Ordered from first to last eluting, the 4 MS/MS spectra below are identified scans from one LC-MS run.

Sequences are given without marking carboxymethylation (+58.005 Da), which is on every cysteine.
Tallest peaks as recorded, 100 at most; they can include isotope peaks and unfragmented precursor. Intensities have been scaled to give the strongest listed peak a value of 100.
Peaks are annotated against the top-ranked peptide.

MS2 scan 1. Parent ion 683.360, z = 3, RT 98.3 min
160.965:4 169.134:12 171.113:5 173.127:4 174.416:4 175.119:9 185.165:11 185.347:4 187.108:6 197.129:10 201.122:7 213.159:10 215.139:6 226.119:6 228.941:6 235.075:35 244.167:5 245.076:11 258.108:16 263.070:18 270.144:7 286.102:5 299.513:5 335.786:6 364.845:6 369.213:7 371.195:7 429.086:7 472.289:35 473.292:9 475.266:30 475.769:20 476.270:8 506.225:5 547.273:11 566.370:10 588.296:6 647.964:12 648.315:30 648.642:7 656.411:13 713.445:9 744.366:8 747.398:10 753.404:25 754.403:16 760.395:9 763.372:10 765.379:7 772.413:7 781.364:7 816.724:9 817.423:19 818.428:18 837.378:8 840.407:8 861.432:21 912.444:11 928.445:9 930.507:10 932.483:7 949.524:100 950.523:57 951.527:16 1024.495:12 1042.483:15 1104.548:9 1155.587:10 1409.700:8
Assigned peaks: 547.273 is y5 | 588.296 is y12(2+) | 648.315 is y6 | 747.398 is y7 | 760.395 is b8 | 861.432 is y8 | 1104.548 is y11
Suggested sequence: AGLANLYGIAGSVNVTGDEVK, probability 0.90
Formula: C89H146N24O31
Bonds covered: 7 of 20
Residues the ladder does not order: A1-G8, G11-V13, G17-K21

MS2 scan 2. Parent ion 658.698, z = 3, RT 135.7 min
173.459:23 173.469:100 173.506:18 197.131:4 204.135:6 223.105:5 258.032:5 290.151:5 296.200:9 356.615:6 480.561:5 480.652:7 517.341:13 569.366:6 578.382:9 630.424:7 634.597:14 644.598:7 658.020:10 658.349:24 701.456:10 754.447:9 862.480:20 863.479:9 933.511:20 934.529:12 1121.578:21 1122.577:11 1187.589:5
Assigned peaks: 197.131 is b2-H2O | 204.135 is y2 | 296.200 is b3-H2O | 517.341 is y5 | 569.366 is b6 | 630.424 is y6 | 701.456 is y7 | 754.447 is b8 | 862.480 is y8 | 863.479 is y8 iso1 | 933.511 is y9 | 1121.578 is y11 | 1122.577 is y11 iso1
Suggested sequence: ITVVGVGQVGMACAISILGK, probability 0.90
Formula: C86H152N22O26S2
Bonds covered: 9 of 19
Residues the ladder does not order: I1-V6, G7-Q8, G10-M11, S16-L18, G19-K20

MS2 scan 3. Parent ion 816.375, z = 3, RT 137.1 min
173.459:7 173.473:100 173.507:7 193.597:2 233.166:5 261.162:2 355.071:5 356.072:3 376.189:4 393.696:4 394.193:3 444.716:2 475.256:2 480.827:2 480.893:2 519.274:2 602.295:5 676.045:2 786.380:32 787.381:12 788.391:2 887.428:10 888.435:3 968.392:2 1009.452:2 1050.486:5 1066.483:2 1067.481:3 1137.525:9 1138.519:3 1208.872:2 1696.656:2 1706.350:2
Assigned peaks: 233.166 is a2 | 261.162 is b2 | 376.189 is b3 | 393.696 is y7(2+) | 475.256 is b4 | 602.295 is y5 | 786.380 is y7 | 787.381 is y7 iso1 | 788.391 is y7 iso2 | 887.428 is y8 | 888.435 is y8 iso1 | 1050.486 is y9 | 1066.483 is b9 | 1067.481 is b9 iso1 | 1137.525 is y10 | 1138.519 is y10 iso1
Suggested sequence: FIDVSTLCEMLSYTPSPSQDR, probability 0.90
Formula: C105H163N25O38S2
Bonds covered: 9 of 20
Residues the ladder does not order: F1-I2, S5-E9, M10-L11, P15-S16, P17-R21

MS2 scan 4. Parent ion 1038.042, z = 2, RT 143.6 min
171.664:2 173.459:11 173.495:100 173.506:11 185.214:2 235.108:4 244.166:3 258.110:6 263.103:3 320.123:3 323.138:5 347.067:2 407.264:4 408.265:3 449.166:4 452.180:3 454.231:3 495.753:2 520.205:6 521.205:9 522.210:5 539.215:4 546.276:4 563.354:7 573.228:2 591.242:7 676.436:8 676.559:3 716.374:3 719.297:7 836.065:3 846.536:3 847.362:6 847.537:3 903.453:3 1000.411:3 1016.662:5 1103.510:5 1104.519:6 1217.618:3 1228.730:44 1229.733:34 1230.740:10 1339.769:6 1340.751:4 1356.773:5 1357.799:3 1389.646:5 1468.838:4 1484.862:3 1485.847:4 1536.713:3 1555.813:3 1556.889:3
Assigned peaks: 235.108 is a2 | 258.110 is internal GEA | 263.103 is b2 | 320.123 is b3 | 407.264 is y3 | 449.166 is b4 | 454.231 is internal PDGLA | 520.205 is b5 | 563.354 is y5 | 573.228 is b6-H2O | 591.242 is b6 | 676.436 is y6 | 719.297 is b7 | 846.536 is y8 | 847.362 is b8 | 847.537 is y8 iso1 | 1016.662 is y10 | 1228.730 is y12 | 1229.733 is y12 iso1 | 1230.740 is y12 iso2 | 1339.769 is y13-NH3 | 1356.773 is y13 | 1484.862 is y14
Suggested sequence: DFGEAAQQPDGLAVLGVFLK, probability 0.99
Formula: C95H147N23O29
Bonds covered: 12 of 19
Residues the ladder does not order: D1-F2, P9-D10, G11-L12, A13-V14, G16-V17, F18-K20

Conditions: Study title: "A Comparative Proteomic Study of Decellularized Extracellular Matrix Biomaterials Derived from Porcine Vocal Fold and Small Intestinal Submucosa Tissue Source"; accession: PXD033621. Sample source (organism): Sus scrofa. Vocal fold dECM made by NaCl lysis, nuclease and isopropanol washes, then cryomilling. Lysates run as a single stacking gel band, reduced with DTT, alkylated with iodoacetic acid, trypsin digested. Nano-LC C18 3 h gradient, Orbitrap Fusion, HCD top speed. The sample: material: vocal fold; treatment: native (not decellularized). Protein digestion was performed with trypsin. The measurements were made on Orbitrap Fusion.